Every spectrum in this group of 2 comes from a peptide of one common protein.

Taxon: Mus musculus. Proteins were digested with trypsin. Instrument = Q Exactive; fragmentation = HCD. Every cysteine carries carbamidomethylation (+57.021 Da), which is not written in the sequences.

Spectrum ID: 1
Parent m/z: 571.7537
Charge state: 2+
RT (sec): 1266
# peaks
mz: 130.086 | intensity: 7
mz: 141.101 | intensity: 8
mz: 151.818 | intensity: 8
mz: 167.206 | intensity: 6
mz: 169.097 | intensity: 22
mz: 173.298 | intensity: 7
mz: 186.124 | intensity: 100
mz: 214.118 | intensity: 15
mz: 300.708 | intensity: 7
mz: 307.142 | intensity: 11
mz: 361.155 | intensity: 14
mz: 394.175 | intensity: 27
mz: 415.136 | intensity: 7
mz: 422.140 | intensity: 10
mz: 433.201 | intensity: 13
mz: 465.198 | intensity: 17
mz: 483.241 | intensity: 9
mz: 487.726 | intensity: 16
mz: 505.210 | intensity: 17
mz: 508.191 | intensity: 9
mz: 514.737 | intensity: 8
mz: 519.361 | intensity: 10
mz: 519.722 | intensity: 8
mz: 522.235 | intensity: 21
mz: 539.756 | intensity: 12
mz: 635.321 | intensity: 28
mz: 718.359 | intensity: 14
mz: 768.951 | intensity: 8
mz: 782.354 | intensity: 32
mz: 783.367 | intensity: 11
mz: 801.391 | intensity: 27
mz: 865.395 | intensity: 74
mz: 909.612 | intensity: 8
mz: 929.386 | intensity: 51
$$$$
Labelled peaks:
ion	m/z
y2 +CK	307.142
y3 +S	394.175
y4 +Q	522.235
y5 +I	635.321
y6 +M(+15.99)	782.354
y7 +M(+15.99)	929.386
y7++	465.198
y8++ +V	514.737
b2 +NV	214.118
b3 +M(+15.99)	361.155
b4 +M(+15.99)	508.191
y1-NH3	130.086
y4-NH3	505.210
y6-CH4SO	718.359
y7-CH4SO	865.395
y7-CH4SO++	433.201
a2	186.124
precursor-CH4SO++	539.756
Leading candidate: NVM(+15.99)M(+15.99)IQSCK 0.99

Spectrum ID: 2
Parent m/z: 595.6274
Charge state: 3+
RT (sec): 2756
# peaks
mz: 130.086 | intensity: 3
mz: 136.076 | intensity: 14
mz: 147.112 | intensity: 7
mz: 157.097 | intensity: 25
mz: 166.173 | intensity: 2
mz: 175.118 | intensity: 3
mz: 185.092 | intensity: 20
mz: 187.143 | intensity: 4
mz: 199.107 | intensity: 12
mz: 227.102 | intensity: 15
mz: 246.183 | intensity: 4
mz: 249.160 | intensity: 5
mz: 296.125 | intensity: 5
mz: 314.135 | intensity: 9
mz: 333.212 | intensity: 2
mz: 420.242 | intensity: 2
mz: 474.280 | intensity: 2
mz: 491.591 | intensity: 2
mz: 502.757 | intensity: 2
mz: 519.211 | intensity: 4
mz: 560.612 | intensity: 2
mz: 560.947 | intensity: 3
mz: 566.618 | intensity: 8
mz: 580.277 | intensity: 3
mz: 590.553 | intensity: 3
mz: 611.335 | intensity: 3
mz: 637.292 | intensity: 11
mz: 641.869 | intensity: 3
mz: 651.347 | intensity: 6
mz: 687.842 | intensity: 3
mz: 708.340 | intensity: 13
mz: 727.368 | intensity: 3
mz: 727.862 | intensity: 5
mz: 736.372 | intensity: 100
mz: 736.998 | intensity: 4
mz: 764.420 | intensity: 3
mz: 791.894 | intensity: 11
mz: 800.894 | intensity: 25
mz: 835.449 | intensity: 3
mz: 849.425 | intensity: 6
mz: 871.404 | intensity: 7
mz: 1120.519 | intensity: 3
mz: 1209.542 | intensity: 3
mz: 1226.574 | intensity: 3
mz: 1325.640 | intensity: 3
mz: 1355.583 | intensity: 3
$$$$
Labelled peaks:
ion	m/z
y1 +K	147.112
y2 +V	246.183
y3 +S	333.212
y4 +S	420.242
y5 +C	580.277
y6 +G	637.292
y7 +A	708.340
y8 +Y	871.404
y12++	687.842
y13++ +P	736.372
y14++ +E	800.894
y15++ +P	849.425
y15+++	566.618
b2 +SP	185.092
b3 +E	314.135
y1-NH3	130.086
y13-H2O++	727.368
y13-NH3++	727.862
y14-H2O++	791.894
b3-H2O	296.125
a2	157.097
internal-PE-CO	199.107
internal-PE	227.102
imm. Y	136.076
Leading candidate: SPEPVRFTYAGCSSVK 0.99

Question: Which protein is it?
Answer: CCN family member 1 (Ccn1, P18406).

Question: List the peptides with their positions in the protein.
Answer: SPEPVRFTYAGCSSVK (290-305), NVMMIQSCK (344-352).

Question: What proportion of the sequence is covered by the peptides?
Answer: The coverage comes to 25 of 379 residues, or 7%.